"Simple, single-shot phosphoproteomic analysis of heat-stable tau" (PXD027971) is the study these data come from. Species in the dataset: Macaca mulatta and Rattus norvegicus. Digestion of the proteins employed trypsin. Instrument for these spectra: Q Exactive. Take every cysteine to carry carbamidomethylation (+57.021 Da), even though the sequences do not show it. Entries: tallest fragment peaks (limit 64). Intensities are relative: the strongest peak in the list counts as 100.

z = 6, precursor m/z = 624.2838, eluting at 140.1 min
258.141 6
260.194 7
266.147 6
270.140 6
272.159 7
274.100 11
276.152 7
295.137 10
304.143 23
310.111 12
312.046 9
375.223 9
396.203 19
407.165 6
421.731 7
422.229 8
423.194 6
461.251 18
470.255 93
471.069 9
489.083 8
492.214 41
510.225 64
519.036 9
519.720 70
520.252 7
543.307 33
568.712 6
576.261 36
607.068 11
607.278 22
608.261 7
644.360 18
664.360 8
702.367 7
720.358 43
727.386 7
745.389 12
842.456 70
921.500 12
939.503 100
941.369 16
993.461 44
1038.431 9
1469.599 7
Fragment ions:
ion	m/z
y2 +EK	276.152
y3 +V	375.223
y5 +PA	543.307
y5^2+	272.159
y6 +T	644.360
y7 +T	745.389
y8 +P	842.456
y8^2+	421.731
y9 +P	939.503
y9^2+	470.255
b3 +GHD	310.111
b4 +L	423.194
b5 +S	510.225
b6 +P	607.278
b6^2+	304.143
b7 +L	720.358
b8^2+ +A	396.203
b10 +SD	993.461
y2-18	258.141
y7-18	727.386
y9-18	921.500
y9-18^2+	461.251
b5-18	492.214
b6-18^2+	295.137
internal-TPA	270.140
internal-ASD	274.100
y8^2+ M+1	422.229
Putative peptide: GHDLSPLASDILTNTS[Phospho]GSM[Oxidation]DEGDDYLPPTTPAVEK isolated at M+1 25%; else GHDLSPLASDILT[Phospho]NTSGSM[Oxidation]DEGDDYLPPTTPAVEK isolated at M+1 20%; else GHDLSPLASDILTNTSGS[Phospho]M[Oxidation]DEGDDYLPPTTPAVEK isolated at M+1 20%; else GHDLSPLASDILTNT[Phospho]SGSM[Oxidation]DEGDDYLPPTTPAVEK isolated at M+1 10%; else something else 25%